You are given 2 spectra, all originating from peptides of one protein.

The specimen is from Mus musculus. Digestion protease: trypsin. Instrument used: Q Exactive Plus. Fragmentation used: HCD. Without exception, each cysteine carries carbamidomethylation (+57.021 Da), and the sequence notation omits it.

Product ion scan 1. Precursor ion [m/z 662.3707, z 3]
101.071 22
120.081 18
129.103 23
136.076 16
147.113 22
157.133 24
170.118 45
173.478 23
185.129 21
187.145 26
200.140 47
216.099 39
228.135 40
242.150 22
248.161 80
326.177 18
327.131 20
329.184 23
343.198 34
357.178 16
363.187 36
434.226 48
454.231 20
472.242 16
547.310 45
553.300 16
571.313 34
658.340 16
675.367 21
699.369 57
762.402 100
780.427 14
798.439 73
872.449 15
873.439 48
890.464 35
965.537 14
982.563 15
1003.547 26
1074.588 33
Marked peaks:
- 147.11: y1 +K
- 248.16: y2 +T
- 363.19: y3 +D
- 434.23: y4 +A
- 547.31: y5 +L
- 675.37: y6 +Q
- 762.40: y7 +S
- 890.46: y8 +Q
- 1003.55: y9 +L
- 1074.59: y10 +A
- 228.14: b2 +NL
- 357.18: b3 +E
- 571.31: b4 +K[+86.0368]
- 699.37: b5 +Q
- 798.44: b6 +V
- 982.56: b8 +LA
- 129.10: y1-H2O
- 658.34: y6-NH3
- 872.45: y8-H2O
- 873.44: y8-NH3
- 553.30: b4-H2O
- 780.43: b6-H2O
- 965.54: b8-NH3
- 200.14: a2
- 329.18: a3
- 157.13: LA-CO internal
- 185.13: LA internal
- 216.10: QS internal
- 242.15: LQ internal
- 343.20: K[+86.0368]Q internal
- 454.23: EK[+86.0368]Q-H2O internal
- 472.24: EK[+86.0368]Q internal
- 101.07: imm. Q
Peptide: NLEK[+86.0368]QVLALQSQLADTK (prob. 0.90)

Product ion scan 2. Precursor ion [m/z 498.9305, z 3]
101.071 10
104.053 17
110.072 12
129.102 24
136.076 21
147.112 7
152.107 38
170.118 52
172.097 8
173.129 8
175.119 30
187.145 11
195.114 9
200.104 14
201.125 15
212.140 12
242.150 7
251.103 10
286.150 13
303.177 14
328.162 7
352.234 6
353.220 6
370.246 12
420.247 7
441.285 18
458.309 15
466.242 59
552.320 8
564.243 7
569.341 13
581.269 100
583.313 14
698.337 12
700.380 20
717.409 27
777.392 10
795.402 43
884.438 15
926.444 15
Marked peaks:
- 175.12: y1 +R
- 303.18: y2 +Q
- 466.24: y3 +Y
- 581.27: y4 +D
- 795.40: y5 +K[+86.0368]
- 926.44: y6 +M
- 370.25: b3 +KLQ
- 441.29: b4 +A
- 569.34: b5 +Q
- 700.38: b6 +M
- 286.15: y2-NH3
- 564.24: y4-NH3
- 777.39: y5-H2O
- 352.23: b3-H2O
- 353.22: b3-NH3
- 212.14: b4-H2O²⁺
- 552.32: b5-NH3
- 200.10: QA internal
- 242.15: LQ internal
- 328.16: QAQ internal
- 101.07: imm. Q
- 104.05: imm. M
- 136.08: imm. Y
Peptide: KLQAQMK[+86.0368]DYQR (prob. 0.90)

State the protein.
Myosin-10 (Myh10, Q61879).